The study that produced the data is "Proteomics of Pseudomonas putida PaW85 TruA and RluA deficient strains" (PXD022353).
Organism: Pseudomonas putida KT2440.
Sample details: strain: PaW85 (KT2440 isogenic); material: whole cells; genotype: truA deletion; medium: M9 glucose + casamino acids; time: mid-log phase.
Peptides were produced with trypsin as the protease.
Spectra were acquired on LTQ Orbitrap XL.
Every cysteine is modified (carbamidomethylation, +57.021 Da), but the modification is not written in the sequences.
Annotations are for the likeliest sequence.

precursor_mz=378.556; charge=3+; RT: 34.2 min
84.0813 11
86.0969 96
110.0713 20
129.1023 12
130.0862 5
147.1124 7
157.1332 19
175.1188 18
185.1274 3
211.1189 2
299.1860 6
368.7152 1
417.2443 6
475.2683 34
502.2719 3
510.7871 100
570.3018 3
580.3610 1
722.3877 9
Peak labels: 86.10 [immonium L/I], 110.07 [immonium H], 157.13 [a2], 175.12 [y1], 185.13 [b2], 417.24 [y3], 475.27 [y8(2+)], 502.27 [y9-17(2+)], 510.79 [y9(2+)], 580.36 [b6], 722.39 [y6]
Top hit: LAARPAHIER
Estimated probability: 85%
Other candidates: LAARPAHLER (confidence 15%)
I/L variants: identical fragment masses.
Elemental formula: C49H84N18O13
Monoisotopic mass: 1132.6465 Da
Bonds covered: 6 of 9
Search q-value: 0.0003
Neutral mass: 1132.646 Da
Order not shown by the fragments: A3-R4, P5-A6, I8-E9